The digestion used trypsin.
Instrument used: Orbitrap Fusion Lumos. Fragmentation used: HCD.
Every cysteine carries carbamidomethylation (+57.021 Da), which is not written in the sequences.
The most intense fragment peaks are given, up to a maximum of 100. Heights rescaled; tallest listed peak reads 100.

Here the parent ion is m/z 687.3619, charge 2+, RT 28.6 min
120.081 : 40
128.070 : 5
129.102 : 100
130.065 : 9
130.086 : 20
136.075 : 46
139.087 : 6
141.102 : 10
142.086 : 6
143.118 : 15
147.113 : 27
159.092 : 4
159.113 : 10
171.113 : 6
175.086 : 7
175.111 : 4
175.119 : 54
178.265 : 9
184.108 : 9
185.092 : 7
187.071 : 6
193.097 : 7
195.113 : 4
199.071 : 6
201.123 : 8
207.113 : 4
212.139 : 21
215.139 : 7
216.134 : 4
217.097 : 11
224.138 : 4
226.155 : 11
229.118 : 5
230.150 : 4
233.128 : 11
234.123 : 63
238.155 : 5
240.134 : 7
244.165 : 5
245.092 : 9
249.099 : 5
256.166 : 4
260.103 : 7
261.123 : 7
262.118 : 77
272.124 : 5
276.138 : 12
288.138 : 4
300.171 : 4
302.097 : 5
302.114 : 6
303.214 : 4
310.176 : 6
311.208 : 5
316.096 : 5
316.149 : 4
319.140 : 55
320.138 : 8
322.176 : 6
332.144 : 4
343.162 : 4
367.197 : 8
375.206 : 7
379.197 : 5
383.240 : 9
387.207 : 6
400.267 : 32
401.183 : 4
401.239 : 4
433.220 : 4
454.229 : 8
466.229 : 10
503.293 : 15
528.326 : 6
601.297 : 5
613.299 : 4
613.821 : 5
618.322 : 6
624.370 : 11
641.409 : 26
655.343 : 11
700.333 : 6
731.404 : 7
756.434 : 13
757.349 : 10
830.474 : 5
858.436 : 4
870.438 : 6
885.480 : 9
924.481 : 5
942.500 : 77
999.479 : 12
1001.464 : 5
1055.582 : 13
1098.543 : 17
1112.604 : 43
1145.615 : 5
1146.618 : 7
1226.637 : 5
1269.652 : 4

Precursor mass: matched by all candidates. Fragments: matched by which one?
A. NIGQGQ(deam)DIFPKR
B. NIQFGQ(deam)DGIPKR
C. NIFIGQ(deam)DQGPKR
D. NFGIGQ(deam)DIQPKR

Final answer: D, NFGIGQ(deam)DIQPKR. Matched b and y ions: 3 for A, 3 for B, 4 for C and 12 for D.

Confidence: 0.99
Fragment assignments:
175.12	y(1)
303.21	y(2)
400.27	y(3)
528.33	y(4)
641.41	y(5)
756.43	y(6)
885.48	y(7)
942.50	y(8)
1055.58	y(9)
1112.60	y(10)
262.12	b(2)
319.14	b(3)
383.24	y(3)-NH3
924.48	y(8)-H2O
245.09	b(2)-NH3
302.11	b(3)-NH3
234.12	a(2)
143.12	int. GI-CO
171.11	int. GI
187.07	int. GQ(deam)
201.12	int. DI-CO
226.16	int. PK
229.12	int. DI
302.10	int. GQ(deam)D
454.23	int. DIQP
120.08	Imm-F